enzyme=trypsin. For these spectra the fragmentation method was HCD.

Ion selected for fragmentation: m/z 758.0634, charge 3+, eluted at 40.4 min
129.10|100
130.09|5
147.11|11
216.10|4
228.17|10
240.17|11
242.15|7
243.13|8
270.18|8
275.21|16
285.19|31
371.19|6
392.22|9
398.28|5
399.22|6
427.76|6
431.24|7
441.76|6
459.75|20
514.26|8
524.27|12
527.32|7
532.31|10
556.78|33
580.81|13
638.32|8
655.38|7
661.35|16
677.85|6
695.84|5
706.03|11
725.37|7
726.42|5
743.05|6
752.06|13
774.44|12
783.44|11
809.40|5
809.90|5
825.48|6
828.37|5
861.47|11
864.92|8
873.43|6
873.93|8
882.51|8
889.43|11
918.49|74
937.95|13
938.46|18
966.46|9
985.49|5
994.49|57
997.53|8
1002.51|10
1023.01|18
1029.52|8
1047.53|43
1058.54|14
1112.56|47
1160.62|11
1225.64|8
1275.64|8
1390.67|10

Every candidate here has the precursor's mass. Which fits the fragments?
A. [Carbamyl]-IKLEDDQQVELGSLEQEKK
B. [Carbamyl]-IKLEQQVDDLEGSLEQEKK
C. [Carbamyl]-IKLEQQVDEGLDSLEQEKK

The answer is B, [Carbamyl]-IKLEQQVDDLEGSLEQEKK. How many b and y ions does each candidate match? 21 for A, 35 for B and 25 for C.

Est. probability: 99%
Assignments: a_1+ = 129.10, y_8+ = 918.49, y_17++ = 994.49, b_9+ = 1112.56, y_9+ = 1047.53, b_9++ = 556.78, b_2+ = 285.19, y_8++ = 459.75, y_16++ 13C = 938.46, y_5+ = 661.35, y_2+ = 275.21, y_18++ = 1058.54, y_10++ = 580.81, y_16++ = 937.95, p-H2O+++ = 752.06, y_6+ = 774.44, y_9++ = 524.27, b_6+ = 783.44, y_10+ = 1160.62, y_18+++ = 706.03, y_1+ = 147.11, y_7+ = 861.47, y_4+ = 532.31, y_12+ = 1390.67, b_6++ = 392.22, b_10+ = 1225.64, LE internal = 243.13, y_11+ = 1275.64, y_11++ = 638.32, b_7+ = 882.51, y_15++ 13C = 873.93, b_8+ = 997.53, y_15-NH3++ = 864.92, y_9-H2O+ = 1029.52, b_4+ = 527.32, b_5+ = 655.38, y_7++ = 431.24, y_15++ = 873.43, LEQ internal = 371.19, b_7++ = 441.76, b_11++ = 677.85, b_3+ = 398.28, y_14++ 13C = 809.90, y_17-H2O++ = 985.49, y_12++ = 695.84, y_1-NH3+ = 130.09, y_14++ = 809.40